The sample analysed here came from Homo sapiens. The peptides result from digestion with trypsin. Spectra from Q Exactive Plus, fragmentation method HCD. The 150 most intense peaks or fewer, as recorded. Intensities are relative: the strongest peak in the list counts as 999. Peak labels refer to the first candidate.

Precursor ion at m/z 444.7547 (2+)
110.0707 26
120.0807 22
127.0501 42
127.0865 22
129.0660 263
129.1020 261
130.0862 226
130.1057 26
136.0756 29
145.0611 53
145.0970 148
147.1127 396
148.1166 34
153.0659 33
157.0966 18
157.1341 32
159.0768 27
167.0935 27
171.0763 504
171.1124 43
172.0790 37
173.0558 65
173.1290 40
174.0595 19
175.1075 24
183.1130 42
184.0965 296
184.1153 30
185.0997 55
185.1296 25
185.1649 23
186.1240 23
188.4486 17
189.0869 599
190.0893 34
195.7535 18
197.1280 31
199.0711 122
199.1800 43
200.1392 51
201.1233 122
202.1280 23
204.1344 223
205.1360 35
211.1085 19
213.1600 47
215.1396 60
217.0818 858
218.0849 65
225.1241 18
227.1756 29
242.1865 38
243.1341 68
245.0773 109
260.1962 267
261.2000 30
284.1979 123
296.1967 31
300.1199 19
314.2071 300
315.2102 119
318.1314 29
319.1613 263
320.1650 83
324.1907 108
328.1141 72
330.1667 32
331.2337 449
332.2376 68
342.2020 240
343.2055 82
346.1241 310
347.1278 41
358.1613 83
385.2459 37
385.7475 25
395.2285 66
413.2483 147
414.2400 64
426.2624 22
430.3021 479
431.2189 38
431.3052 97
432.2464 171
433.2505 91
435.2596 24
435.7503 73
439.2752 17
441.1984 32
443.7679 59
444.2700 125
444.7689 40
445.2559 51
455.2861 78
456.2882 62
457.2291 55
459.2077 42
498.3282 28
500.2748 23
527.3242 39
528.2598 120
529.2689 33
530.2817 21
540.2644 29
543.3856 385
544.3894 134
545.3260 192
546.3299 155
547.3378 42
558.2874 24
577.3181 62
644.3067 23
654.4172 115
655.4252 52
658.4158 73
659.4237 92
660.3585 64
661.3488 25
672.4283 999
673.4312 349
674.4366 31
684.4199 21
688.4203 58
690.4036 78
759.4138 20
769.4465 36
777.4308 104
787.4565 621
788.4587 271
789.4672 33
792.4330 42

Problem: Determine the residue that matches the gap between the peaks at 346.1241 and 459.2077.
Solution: It works out to 113.0836, which fits leucine or isoleucine (L/I) (residue mass 113.0841).

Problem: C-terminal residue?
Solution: K = lysine.

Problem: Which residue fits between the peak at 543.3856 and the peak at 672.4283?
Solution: The gap amounts to 129.0427; the matching residue is glutamate (E) at residue mass 129.0426.

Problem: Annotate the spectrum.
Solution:
| m/z | ion |
|---|---|
| 129.10 | y1-18 |
| 130.09 | y1-17 |
| 130.11 | y1-18 iso1 |
| 147.11 | y1 |
| 148.12 | y1 iso1 |
| 157.13 | int AL-28 |
| 171.11 | int VA |
| 185.13 | int AL |
| 185.16 | int IV-28 |
| 189.09 | a2 |
| 190.09 | a2 iso1 |
| 199.07 | b2-18 |
| 213.16 | int IV |
| 215.14 | int EI-28 |
| 217.08 | b2 |
| 218.08 | b2 iso1 |
| 225.12 | int EI-18 |
| 242.19 | y2-18 |
| 243.13 | int EI |
| 245.08 | int DE |
| 260.20 | y2 |
| 261.20 | y2 iso1 |
| 284.20 | int IVA |
| 314.21 | y3-17 |
| 315.21 | y3-17 iso1 |
| 318.13 | a3 |
| 324.19 | int EIV-18 |
| 328.11 | b3-18 |
| 331.23 | y3 |
| 332.24 | y3 iso1 |
| 342.20 | int EIV |
| 343.21 | int EIV iso1 |
| 346.12 | b3 |
| 347.13 | b3 iso1 |
| 358.16 | int DEI |
| 430.30 | y4 |
| 431.31 | y4 iso1 |
| 435.75 | p-18^2 |
| 441.20 | b4-18 |
| 457.23 | int DEIV |
| 459.21 | b4 |
| 540.26 | b5-18 |
| 543.39 | y5 |
| 544.39 | y5 iso1 |
| 654.42 | y6-18 |
| 655.43 | y6-18 iso1 |
| 672.43 | y6 |
| 673.43 | y6 iso1 |
| 674.44 | y6 iso2 |
| 769.45 | y7-18 |
| 787.46 | y7 |
| 788.46 | y7 iso1 |
| 789.47 | y7 iso2 |

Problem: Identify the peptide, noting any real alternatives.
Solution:
* TDEIVALK: 0.99

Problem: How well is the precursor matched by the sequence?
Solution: The theoretical value, m/z 444.7555, yields a relative error of -1.7 ppm.

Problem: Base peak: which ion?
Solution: Ion: y6. m/z: 672.4283. Corresponds to the last 6 residues (EIVALK), charge 1+.

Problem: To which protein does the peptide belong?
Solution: Cyclin-dependent kinase 10 (CDK10, Q15131), residues 61 to 68; the same sequence is also encoded elsewhere (other genes: 2).

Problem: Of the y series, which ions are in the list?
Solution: y1, y2, y3, y4, y5, y6 and y7.